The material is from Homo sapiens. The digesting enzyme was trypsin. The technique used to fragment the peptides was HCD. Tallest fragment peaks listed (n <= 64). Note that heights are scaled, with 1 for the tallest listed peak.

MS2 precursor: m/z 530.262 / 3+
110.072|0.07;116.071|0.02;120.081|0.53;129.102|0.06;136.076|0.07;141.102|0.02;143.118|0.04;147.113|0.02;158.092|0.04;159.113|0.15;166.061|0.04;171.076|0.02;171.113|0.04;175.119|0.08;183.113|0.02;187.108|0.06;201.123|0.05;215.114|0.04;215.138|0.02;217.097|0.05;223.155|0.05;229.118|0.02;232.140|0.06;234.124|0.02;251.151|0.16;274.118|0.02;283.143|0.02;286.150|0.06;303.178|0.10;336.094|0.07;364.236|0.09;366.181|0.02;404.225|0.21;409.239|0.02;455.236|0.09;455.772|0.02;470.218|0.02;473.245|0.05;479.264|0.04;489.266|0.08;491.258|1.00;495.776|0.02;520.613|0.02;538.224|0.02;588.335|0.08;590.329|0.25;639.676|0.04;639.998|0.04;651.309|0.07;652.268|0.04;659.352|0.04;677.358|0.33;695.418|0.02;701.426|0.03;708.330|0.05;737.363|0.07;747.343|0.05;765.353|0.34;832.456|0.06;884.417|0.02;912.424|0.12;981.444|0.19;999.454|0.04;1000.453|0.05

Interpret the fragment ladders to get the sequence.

At charge 3+, a precursor m/z of 530.262 gives a neutral mass of 1587.764 Da.

Reading the y ions from the C-terminus, with water plus a proton (19.018) as the start:
y1 175.119: +156.101 = R
y2 232.140: +57.021 = G
y3 303.178: +71.038 = A
y4 404.225: +101.047 = T
y5 491.258: +87.033 = S
y6 590.329: +99.071 = V
y7 677.358: +87.029 = S
From the final y ion to the whole peptide (MH+): 911.41 = a gap that this step does not resolve

b ladder as read from the N-terminus, with a proton (1.007) as the base:
b2 251.151: +250.144 = possibly H + L/I (order not shown)
b3 364.236: +113.085 = L/I
b4 479.264: +115.028 = D
b6 651.309: +172.045 = possibly D + G (order not shown)
b7 708.330: +57.021 = G
b8 765.353: +57.023 = G
b9 912.424: +147.071 = F
b10 999.454: +87.030 = S

So far the sequence reads {250.144}LD{172.045}GGFSVSTAGR, with masses in place of the unread parts. I and L are not distinguished.

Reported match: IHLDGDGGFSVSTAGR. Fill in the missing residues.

IH weighs 250.143, for the gap of 250.144.
GD weighs 172.048, for the gap of 172.045.
The peptide's calculated mass is 1587.764 Da.

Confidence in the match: 99%
Fragment matches:
- 110.072: imm(H)
- 120.081: imm(F)
- 158.092: y1-NH3
- 159.113: internal SV-CO
- 175.119: y1
- 187.108: internal SV
- 201.123: internal LD-CO
- 215.114: y2-NH3
- 223.155: a2
- 229.118: internal LD
- 232.140: y2
- 251.151: b2
- 286.150: y3-NH3
- 303.178: y3
- 364.236: b3
- 366.181: internal HLD
- 404.225: y4
- 473.245: y5-H2O
- 479.264: b4
- 491.258: y5
- 590.329: y6
- 651.309: b6
- 659.352: y7-H2O
- 677.358: y7
- 708.330: b7
- 737.363: a8
- 747.343: b8-H2O
- 765.353: b8
- 912.424: b9
- 981.444: b10-H2O
- 999.454: b10
- 1000.453: b10 iso1